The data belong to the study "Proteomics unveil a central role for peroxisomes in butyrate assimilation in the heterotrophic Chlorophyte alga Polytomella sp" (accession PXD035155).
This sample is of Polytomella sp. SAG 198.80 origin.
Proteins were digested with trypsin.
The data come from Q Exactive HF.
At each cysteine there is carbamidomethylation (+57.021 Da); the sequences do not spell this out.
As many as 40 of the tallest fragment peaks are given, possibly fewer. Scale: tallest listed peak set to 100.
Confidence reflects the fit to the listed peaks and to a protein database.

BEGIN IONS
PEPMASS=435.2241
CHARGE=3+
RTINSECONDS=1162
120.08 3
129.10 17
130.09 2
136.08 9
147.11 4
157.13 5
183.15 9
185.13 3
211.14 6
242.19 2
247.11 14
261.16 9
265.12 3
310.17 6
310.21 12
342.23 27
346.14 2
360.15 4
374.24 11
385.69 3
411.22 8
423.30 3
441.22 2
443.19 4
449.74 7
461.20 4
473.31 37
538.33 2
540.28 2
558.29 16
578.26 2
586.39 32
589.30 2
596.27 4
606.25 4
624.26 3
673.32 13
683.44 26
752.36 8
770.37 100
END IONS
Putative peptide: EYIKPDFTYK (99%)
Theoretical neutral mass: 1302.6496 Da
Bond coverage: 7 of 9
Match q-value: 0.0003
Protein: RmlD-like substrate binding domain-containing protein (PPAR00522_LOCUS10480, A0A7S0YFU6)
Protein positions: 230-239
Residues the ladder does not order: E1-I3
What each peak is: 120.08 (imm(F)) | 129.10 (y1-H2O) | 130.09 (y1-NH3) | 136.08 (imm(Y)) | 147.11 (y1) | 242.19 (internal-IK) | 265.12 (a2) | 310.17 (y2) | 360.15 (internal-PDF) | 385.69 (y6²⁺) | 411.22 (y3) | 441.22 (y7-NH3²⁺) | 449.74 (y7²⁺) | 461.20 (internal-PDFT) | 540.28 (y4-H2O) | 558.29 (y4) | 624.26 (internal-PDFTY) | 673.32 (y5) | 752.36 (y6-H2O) | 770.37 (y6)
Probably co-isolated: LAPIVINK, charge 2, m/z 434.29; its peaks: 185.13 (b2) | 261.16 (y2) | 374.24 (y3) | 473.31 (y4) | 586.39 (y5) | 683.44 (y6)